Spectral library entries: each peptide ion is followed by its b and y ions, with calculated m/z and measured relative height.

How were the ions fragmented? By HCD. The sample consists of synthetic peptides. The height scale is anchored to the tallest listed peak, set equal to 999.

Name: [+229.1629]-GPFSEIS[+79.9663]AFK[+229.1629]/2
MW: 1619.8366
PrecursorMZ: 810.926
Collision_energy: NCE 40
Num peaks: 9
287.192 659 b(1)
376.276 999 y(1)
384.244 70 b(2)
523.344 360 y(2)
531.313 280 b(3)
594.381 280 y(3)
618.345 320 b(4)
747.387 679 b(5)
860.472 160 b(6)

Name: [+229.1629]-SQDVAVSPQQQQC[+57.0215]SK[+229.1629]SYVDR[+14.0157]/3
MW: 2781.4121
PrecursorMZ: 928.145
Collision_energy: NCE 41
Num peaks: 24
189.135 579 y(1)
304.162 40 y(2)
317.202 160 b(1)
403.230 30 y(3)
445.261 90 b(2)
549.311 20 y(7)^2
560.288 999 b(3)
566.293 50 y(4)
629.327 30 y(8)^2
653.325 90 y(5)
659.356 450 b(4)
693.356 10 y(9)^2
730.393 719 b(5)
821.414 20 y(11)^2
829.462 330 b(6)
916.494 210 b(7)
933.970 60 y(13)^2
977.486 30 y(14)^2
1097.615 30 y(7)
1141.605 30 b(9)
1257.646 40 y(8)
1385.704 20 y(9)
1513.763 30 y(10)
1866.933 20 y(13)

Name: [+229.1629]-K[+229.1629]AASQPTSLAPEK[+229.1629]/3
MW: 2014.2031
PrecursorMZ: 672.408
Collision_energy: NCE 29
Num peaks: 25
301.689 150 y(3)^2
337.208 30 y(4)^2
365.255 10 b(3)^2
376.276 60 y(1)
408.771 30 b(4)^2
472.800 310 b(5)^2
505.318 30 y(2)
521.326 20 b(6)^2
536.316 90 y(8)^2
571.850 190 b(7)^2
602.371 789 y(3)
615.366 310 b(8)^2
671.908 470 b(9)^2
673.408 270 y(4)
707.427 999 b(10)^2
786.492 50 y(5)
816.534 20 b(4)
820.475 10 b(12)^2
873.524 70 y(6)
944.593 120 b(5)
974.572 20 y(7)
1071.625 100 y(8)
1229.725 20 b(8)
1342.809 10 b(9)
1413.847 40 b(10)

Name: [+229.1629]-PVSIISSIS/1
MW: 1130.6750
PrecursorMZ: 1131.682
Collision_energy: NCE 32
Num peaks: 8
327.223 20 b(1)
426.291 360 b(2)
513.323 739 b(3)
626.407 949 b(4)
739.492 999 b(5)
826.524 629 b(6)
913.556 569 b(7)
1026.640 280 b(8)

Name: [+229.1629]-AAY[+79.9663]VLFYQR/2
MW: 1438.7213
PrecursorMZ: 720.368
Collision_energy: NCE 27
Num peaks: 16
175.119 939 y(1)
301.207 849 b(1)
303.178 470 y(2)
372.244 260 b(2)
466.241 999 y(3)
613.309 360 y(4)
615.274 160 b(3)
714.343 280 b(4)
726.393 160 y(5)
825.462 80 y(6)
827.427 519 b(5)
974.495 639 b(6)
1068.491 80 y(7)
1137.558 250 b(7)
1139.529 300 y(8)
1265.617 210 b(8)

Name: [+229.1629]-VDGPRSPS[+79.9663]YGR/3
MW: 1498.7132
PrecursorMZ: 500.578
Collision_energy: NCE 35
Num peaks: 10
175.119 240 y(1)
232.140 30 y(2)
329.239 60 b(1)
330.131 10 y(5)^2
377.724 170 b(5)^2
395.204 90 y(3)
421.240 70 b(6)^2
444.266 999 b(2)
501.287 839 b(3)
528.735 40 y(9)^2

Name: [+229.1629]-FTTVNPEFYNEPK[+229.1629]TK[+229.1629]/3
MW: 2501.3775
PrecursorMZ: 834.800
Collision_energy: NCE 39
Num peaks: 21
376.276 350 y(1)
377.239 470 b(1)
466.321 280 y(4)^2
477.323 270 y(2)
478.286 460 b(2)
530.842 30 y(5)^2
579.334 879 b(3)
587.863 60 y(6)^2
669.395 40 y(7)^2
678.402 579 b(4)
742.929 30 y(8)^2
792.445 999 b(5)
855.977 40 y(10)^2
889.498 20 b(6)
931.634 490 y(4)
1018.541 200 b(7)
1060.677 70 y(5)
1165.609 80 b(8)
1174.720 70 y(6)
1328.672 30 b(9)
1337.783 40 y(7)

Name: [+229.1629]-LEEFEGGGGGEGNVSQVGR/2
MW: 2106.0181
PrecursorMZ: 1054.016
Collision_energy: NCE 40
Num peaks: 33
175.119 430 y(1)
232.140 210 y(2)
331.209 180 y(3)
343.254 789 b(1)
459.267 120 y(4)
472.297 979 b(2)
546.299 260 y(5)
601.339 999 b(3)
645.368 140 y(6)
748.408 430 b(4)
759.411 70 y(7)
816.432 569 y(8)
877.450 509 b(5)
934.472 230 b(6)
945.475 60 y(9)
991.493 230 b(7)
1002.496 110 y(10)
1048.515 200 b(8)
1059.518 120 y(11)
1105.536 170 b(9)
1116.539 110 y(12)
1162.558 160 b(10)
1173.561 160 y(13)
1230.582 649 y(14)
1291.600 140 b(11)
1348.622 90 b(12)
1359.625 200 y(15)
1462.665 180 b(13)
1506.693 230 y(16)
1561.733 20 b(14)
1635.736 160 y(17)
1764.778 120 y(18)
1932.914 90 b(18)